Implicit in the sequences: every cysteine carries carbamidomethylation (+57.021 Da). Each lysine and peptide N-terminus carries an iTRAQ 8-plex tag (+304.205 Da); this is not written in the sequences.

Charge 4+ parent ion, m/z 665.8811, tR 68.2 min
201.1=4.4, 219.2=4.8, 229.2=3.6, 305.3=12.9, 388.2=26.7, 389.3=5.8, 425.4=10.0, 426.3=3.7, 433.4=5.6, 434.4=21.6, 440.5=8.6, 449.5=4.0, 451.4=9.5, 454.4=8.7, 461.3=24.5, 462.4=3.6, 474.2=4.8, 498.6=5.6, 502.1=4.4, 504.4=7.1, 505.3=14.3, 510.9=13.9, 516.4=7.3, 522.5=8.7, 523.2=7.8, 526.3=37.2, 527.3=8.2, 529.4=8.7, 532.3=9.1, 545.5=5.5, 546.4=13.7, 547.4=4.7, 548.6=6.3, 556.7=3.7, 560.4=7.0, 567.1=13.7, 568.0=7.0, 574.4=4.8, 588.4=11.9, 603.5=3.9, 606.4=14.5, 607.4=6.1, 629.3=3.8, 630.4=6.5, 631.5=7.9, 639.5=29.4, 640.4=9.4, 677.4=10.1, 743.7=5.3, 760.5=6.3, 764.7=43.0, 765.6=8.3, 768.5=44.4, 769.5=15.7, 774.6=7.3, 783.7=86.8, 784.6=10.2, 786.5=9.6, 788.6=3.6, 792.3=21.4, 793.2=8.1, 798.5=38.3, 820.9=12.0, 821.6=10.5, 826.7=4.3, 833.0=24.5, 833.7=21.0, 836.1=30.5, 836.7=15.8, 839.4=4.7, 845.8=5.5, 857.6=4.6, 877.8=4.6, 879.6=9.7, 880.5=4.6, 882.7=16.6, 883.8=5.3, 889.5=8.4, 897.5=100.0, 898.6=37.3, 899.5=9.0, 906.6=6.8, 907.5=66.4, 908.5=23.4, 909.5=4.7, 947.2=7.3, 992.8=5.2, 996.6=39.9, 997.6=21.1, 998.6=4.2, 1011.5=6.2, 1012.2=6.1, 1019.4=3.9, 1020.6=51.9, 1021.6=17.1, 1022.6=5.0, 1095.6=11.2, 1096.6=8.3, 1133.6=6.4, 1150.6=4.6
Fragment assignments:
| m/z | ion |
|---|---|
| 425.4 | y3 |
| 526.3 | y4 |
| 639.5 | y5 |
| 768.5 | y6 |
| 897.5 | y7 |
| 996.6 | y8 |
| 1095.6 | y9 |
| 548.6 | y9^2+ |
| 764.7 | y10^2+ |
| 820.9 | y11^2+ |
| 877.8 | y12^2+ |
| 992.8 | y14^2+ |
| 434.4 | b1 |
| 505.3 | b2 |
| 606.4 | b3 |
| 677.4 | b4 |
| 907.5 | b6 |
| 454.4 | b6^2+ |
| 1020.6 | b7 |
| 1133.6 | b8 |
| 783.7 | b9^2+ |
| 833.0 | b10^2+ |
| 882.7 | b11^2+ |
| 947.2 | b12^2+ |
| 798.5 | b16^3+ |
| 836.1 | b17^3+ |
| 588.4 | b3-H2O |
| 889.5 | b6-H2O |
| 792.3 | b5 or b16-H2O^3+ |
| 426.3 | y3 isotope |
| 527.3 | y4 isotope |
| 607.4 | b3 isotope |
| 640.4 | y5 isotope |
| 769.5 | y6 isotope |
| 898.6 | y7 isotope |
| 908.5 | b6 isotope |
| 997.6 | y8 isotope |
| 1021.6 | b7 isotope |
| 1096.6 | y9 isotope |
Top candidate: EATADDLIKVVEELTRIH, 0.99
PTMs: only the fixed ones
Elemental formula: C103[13C]14H198N30[15N]2O37
Theoretical neutral mass: 2659.5006 Da
Precursor mass error: -2.0 ppm
Explained intensity: 67%
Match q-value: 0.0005
From protein: DNA damage-binding protein 1 (Ddb1, Q9ESW0)
Position in protein: 1123-1140
Order not fixed by the main ion series: none

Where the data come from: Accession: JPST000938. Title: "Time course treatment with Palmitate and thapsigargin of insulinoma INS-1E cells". Source species: Rattus rattus. The sample: material: INS-1E insulinoma cells; strain: INS-1E. The proteins had been digested by trypsin. Tandem mass spectra were obtained on LTQ Orbitrap Velos by means of CID fragmentation. Fragment tolerance: 0.5 m/z.